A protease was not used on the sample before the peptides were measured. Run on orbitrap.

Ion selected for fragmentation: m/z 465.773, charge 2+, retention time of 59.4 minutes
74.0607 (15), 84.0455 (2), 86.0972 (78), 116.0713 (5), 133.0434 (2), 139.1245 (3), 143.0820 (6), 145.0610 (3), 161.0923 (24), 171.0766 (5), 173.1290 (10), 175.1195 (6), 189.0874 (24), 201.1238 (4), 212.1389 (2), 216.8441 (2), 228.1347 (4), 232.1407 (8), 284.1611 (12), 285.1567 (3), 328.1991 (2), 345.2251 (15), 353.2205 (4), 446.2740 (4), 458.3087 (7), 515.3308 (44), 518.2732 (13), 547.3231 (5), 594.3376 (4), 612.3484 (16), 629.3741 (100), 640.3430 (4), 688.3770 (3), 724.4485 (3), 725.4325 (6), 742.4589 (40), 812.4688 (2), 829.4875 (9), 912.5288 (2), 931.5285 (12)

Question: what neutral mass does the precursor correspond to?
929.531 Da [(m/z − 1.00728) × 2].

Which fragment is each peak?
a1 at 74.06, imm L/I at 86.10, a2 at 161.09, b2-H2O at 171.08, int. SI-CO at 173.13, y1 at 175.12, b2 at 189.09, int. SI at 201.12, int. IN at 228.13, y2 at 232.14, b3-H2O at 284.16, int. ING at 285.16, y3-NH3 at 328.20, y3 at 345.23, y4 at 458.31, y5 at 515.33, y6-NH3 at 612.35, y6 at 629.37, y7-NH3 at 725.43, y7 at 742.46, y8-NH3 at 812.47, y8 at 829.49

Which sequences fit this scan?
1. TSINGLLGR (prob. 99%)

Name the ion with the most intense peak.
Ion y6 is the peak at m/z 629.3741: the last 6 residues (NGLLGR), charge 1+.

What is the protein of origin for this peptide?
Protein-L-histidine N-pros-methyltransferase (METTL9, Q9H1A3), residues 115 to 123.